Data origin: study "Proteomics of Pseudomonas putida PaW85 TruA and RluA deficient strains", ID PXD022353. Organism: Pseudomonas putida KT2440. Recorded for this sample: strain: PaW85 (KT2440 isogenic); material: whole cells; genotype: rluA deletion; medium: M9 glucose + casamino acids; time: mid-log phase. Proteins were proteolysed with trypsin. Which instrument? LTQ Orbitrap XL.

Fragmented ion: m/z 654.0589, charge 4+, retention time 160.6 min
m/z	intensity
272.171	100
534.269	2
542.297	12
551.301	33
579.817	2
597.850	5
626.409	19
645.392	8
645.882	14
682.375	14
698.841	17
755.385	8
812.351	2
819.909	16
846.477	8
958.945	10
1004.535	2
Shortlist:
#1 GMENAHIVRPGYAIEYDYFDPR	fairly high
Backbone bonds with an ion: 7 of 21; From protein: tRNA uridine 5-carboxymethylaminomethyl modification enzyme MnmG (mnmG, Q88RW8); Protein positions: 331-352; Species: Pseudomonas putida
Interpreted peaks:
272.171  y2+
534.269  y4+
698.841  b13++
755.385  b14++
812.351  y6+
819.909  b15++
958.945  b17++